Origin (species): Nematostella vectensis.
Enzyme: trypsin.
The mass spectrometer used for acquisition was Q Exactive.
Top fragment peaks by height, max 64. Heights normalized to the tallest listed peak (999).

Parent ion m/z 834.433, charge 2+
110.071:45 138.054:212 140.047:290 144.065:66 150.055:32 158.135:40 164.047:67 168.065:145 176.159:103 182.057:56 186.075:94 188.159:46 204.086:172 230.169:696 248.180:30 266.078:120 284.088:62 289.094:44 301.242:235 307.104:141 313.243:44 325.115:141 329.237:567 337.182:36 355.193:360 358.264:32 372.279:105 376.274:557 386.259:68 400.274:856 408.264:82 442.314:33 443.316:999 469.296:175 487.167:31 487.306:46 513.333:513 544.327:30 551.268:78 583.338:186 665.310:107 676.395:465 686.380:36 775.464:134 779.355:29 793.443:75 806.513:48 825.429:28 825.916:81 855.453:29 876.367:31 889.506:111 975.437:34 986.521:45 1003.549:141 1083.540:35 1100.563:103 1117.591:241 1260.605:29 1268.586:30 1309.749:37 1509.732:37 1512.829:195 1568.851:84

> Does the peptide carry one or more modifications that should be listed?
Yes. On the peptide: a TMT 6/10/11-plex tag on the N-terminus, trioxidation on C3 and a TMT 6/10/11-plex tag on K10.

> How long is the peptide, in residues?
Residues: 10.

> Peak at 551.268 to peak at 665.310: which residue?
Observed 114.042, residue mass 114.043, matched to asparagine (N).

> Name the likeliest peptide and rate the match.
(+229.16)-VAC(+47.98)NNNVYHK(+229.16) (confidence 0.90)

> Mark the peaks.
110.071 [immonium H], 230.169 [tag ion], 301.242 [a1], 329.237 [b1], 358.264 [y1-H2O], 372.279 [a2], 376.274 [y1], 400.274 [b2], 513.333 [y2], 551.268 [b3], 665.310 [b4], 676.395 [y3], 775.464 [y4], 779.355 [b5], 825.429 [p-H2O(2+)], 825.916 [p-NH3(2+)], 876.367 [b6-NH3], 889.506 [y5], 975.437 [b7-NH3], 986.521 [y6-NH3], 1003.549 [y6], 1100.563 [y7-NH3], 1117.591 [y7], 1268.586 [y8]

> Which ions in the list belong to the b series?
b1, b2, b3, b4 and b5.

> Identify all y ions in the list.
y1, y2, y3, y4, y5, y6, y7 and y8.

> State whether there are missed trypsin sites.
Count: 0.